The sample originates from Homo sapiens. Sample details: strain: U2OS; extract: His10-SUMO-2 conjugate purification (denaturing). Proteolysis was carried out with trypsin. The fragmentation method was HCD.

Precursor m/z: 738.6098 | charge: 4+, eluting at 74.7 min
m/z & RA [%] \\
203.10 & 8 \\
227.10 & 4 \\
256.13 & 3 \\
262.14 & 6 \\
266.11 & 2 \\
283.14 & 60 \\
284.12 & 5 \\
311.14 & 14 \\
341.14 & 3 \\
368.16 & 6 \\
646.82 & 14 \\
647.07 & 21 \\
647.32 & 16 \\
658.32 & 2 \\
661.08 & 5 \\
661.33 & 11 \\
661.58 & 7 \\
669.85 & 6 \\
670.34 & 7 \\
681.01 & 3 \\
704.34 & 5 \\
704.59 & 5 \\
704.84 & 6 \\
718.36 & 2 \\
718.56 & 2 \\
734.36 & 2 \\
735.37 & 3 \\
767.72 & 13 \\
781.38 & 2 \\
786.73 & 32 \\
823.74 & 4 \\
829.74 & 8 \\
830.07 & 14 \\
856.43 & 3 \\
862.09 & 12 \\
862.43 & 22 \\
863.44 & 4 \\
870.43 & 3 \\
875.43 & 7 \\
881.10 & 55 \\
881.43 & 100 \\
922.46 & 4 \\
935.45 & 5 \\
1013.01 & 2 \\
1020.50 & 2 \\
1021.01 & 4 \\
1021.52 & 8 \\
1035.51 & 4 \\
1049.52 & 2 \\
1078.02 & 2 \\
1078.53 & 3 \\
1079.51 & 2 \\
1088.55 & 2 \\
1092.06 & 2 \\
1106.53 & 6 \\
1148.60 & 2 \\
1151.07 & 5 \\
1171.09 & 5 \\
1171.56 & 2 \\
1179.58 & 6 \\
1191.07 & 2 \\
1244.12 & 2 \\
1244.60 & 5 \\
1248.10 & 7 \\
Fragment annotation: internal-PE (227.10), y2 (262.14), internal-GPE-H2O (266.11), a2 (283.14), internal-GPE (284.12), b2 (311.14), internal-GPEG (341.14), b3 (368.16), y24⁴⁺ (646.82), y24⁴⁺ isotope (647.07), y24⁴⁺ 2nd isotope (647.32), y25⁴⁺ (661.08), y12-NH3²⁺ (661.33), y12²⁺ (669.85), y19³⁺ (681.01), y13-H2O²⁺ (718.36), p-NH3⁴⁺ (734.36), y20³⁺ (735.37), y21³⁺ (767.72), y22³⁺ (786.73), y23³⁺ (829.74), y23³⁺ isotope (830.07), y24³⁺ (862.09), y24³⁺ isotope (862.43), y25³⁺ (881.10), y25³⁺ isotope (881.43), y26³⁺ (935.45), y19²⁺ (1021.01), y19²⁺ isotope (1021.52), b20²⁺ (1049.52), y21²⁺ (1151.07), y22-NH3²⁺ (1171.09), y22²⁺ (1179.58), y23²⁺ (1244.12)
Proposed peptide: FYGPEGPYGVFAGRDASRGLATFC(cam)LDK
Assignment confidence: 90%
Molecular formula: C134H195N35O39S
Calculated monoisotopic mass: 2950.4072 Da
Error: +1.0 ppm
Matched intensity: 81%
Bonds covered: 11 of 26
Protein: Membrane-associated progesterone receptor component 1 (PGRMC1, O00264)
Position in protein: 106-132
Organism: Homo sapiens
Order taken from the database: G9-D15, A16-L20, A21-L25, D26-K27